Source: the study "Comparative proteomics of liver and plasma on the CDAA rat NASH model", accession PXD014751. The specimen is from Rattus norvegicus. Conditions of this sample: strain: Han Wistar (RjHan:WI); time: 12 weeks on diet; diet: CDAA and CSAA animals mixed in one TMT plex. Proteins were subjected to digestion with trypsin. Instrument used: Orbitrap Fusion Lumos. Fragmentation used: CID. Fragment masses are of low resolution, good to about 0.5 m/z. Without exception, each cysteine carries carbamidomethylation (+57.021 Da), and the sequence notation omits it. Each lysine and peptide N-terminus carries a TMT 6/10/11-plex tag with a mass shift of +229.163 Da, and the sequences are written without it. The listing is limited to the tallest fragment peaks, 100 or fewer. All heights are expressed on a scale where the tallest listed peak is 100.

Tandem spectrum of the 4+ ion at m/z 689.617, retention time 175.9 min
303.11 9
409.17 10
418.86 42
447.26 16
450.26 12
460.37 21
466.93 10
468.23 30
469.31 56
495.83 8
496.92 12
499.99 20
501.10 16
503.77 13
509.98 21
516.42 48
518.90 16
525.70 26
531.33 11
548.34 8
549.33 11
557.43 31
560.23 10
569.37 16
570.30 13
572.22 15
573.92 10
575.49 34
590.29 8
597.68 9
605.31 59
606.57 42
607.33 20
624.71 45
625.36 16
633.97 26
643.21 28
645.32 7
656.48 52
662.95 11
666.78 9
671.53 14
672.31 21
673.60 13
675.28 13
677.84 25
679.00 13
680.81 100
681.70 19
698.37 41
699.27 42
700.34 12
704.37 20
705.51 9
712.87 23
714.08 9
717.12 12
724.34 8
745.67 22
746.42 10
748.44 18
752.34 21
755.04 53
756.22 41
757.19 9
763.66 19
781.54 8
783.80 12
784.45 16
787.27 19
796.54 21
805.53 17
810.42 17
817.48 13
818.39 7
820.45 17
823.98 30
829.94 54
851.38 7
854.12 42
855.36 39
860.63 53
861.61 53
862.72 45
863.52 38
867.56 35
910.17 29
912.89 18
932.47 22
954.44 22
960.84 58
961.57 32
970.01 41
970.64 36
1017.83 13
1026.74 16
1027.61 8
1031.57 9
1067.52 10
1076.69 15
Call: LQVEHTVTEEITDVDLVHAQIH (confident)
Mods: only the fixed ones; Molecular formula: C118[13C]4H196N31[15N]O40; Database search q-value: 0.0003; Protein: Pyruvate carboxylase, mitochondrial (Pc, P52873); Location: 329-350; Cleavage: one end was not made by the enzyme; Order not shown by the fragments: L1-E4, A19-Q20, I21-H22
Identified fragments: 418.86 b5 2+, 450.26 y4-H2O, 468.23 y4, 469.31 b6 2+, 516.42 y9 2+, 518.90 b7 2+, 569.37 b8 2+, 605.31 y5, 624.71 y11 2+, 633.97 b9 2+, 680.81 y12 2+, 698.37 b10 2+, 699.27 b4, 700.34 b4 M+1, 704.37 y6, 705.51 y6 M+1, 745.67 y13 2+, 755.04 b11 2+, 805.53 b12 2+, 817.48 y7, 829.94 b20 3+, 851.38 y15-H2O 2+, 860.63 y15 2+, 910.17 y16 2+, 932.47 y8, 960.84 y17 2+, 970.01 b15 2+, 1026.74 b16 2+, 1031.57 y9